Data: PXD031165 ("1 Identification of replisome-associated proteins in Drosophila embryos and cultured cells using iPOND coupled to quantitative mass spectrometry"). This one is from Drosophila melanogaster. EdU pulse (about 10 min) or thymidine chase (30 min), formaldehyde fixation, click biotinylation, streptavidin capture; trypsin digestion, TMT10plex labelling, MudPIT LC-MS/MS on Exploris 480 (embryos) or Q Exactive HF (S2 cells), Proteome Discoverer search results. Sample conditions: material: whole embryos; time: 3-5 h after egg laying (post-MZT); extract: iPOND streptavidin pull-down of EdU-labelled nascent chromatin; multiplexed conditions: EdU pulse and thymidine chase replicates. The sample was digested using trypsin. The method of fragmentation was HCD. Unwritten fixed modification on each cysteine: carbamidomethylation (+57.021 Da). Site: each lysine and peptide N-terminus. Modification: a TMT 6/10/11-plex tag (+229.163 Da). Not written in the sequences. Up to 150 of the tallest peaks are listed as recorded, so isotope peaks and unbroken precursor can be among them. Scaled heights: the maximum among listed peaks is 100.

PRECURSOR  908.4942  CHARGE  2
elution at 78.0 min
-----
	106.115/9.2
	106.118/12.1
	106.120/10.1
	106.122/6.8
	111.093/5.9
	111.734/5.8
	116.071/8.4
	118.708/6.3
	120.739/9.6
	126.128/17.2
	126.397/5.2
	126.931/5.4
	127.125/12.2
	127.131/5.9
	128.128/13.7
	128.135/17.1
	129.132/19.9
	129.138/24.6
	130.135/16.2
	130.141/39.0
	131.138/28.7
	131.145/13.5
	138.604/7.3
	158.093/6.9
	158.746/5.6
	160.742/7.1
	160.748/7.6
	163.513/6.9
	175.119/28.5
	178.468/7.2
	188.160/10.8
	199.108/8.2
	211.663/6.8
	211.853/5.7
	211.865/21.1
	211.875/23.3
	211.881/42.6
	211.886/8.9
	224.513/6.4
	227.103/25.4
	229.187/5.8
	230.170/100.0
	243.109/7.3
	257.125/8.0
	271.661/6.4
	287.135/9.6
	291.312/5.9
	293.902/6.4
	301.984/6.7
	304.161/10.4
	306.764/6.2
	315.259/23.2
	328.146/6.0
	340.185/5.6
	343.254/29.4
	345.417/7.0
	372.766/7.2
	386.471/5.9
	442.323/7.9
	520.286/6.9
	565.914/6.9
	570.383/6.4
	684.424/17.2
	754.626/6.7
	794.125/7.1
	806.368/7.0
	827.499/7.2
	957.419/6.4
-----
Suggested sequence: IVGANAAALPEFEER
How sure: near certain
Calculated mass: 1814.9730 Da | Error: +0.5 ppm | Taxon: Drosophila melanogaster | Residues whose order the peaks leave open: G3-A4, A6-L9, P10-E13
Assigned peaks: 230.170 [whole tag], 130.141 [reporter], 343.254 [b1], 131.138 [reporter], 175.119 [y1], 129.138 [reporter], 315.259 [a1], 129.132 [reporter], 126.128 [reporter], 684.424 [b5], 128.135 [reporter], 130.135 [reporter], 128.128 [reporter], 131.145 [reporter], 127.125 [reporter], 304.161 [y2], 287.135 [y2-NH3], 257.125 [int. ANA], 442.323 [b2], 243.109 [int. GAN], 806.368 [y6], 158.093 [y1-NH3], 570.383 [b4], 127.131 [reporter], 340.185 [int. LPE]